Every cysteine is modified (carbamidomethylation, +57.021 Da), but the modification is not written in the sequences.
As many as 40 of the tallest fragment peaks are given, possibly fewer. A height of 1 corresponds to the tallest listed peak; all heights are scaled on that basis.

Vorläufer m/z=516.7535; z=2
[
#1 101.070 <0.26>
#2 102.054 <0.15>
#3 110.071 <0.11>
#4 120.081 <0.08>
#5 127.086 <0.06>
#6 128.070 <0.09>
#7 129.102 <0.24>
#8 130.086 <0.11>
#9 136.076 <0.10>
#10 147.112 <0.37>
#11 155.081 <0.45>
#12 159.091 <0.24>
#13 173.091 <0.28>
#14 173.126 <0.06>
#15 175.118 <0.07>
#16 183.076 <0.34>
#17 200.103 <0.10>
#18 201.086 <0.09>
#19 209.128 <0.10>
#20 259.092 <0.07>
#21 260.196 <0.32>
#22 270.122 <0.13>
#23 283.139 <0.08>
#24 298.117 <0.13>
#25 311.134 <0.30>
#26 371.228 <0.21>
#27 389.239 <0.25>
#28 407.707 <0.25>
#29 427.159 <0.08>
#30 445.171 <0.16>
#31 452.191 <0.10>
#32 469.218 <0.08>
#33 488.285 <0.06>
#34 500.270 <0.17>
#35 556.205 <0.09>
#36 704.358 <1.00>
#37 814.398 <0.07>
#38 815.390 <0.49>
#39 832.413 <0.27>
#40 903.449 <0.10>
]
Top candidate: EAQWEELK (prob. 99%)
Modified residues: none
Chemical formula: C46H69N11O16
Matched intensity: 77%
Bond coverage: 6 of 7
Observed mass: 1031.492 Da
Residues the ladder does not order: W4-E5
Peaks accounted for: immonium Q (101.07) | a1 (102.05) | y1-H2O (129.10) | y1-NH3 (130.09) | y1 (147.11) | immonium W (159.09) | a2 (173.09) | b2-H2O (183.08) | internal AQ (200.10) | b2 (201.09) | internal EE (259.09) | y2 (260.20) | b3-H2O (311.13) | y3-H2O (371.23) | y3 (389.24) | y6-H2O 2+ (407.71) | internal WEE-H2O (427.16) | internal WEE (445.17) | y4-H2O (500.27) | y5 (704.36) | y6-H2O (814.40) | y6-NH3 (815.39) | y6 (832.41) | y7 (903.45)

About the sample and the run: The sample material stems from Homo sapiens. Cleavage enzyme: trypsin. Frag. method: HCD.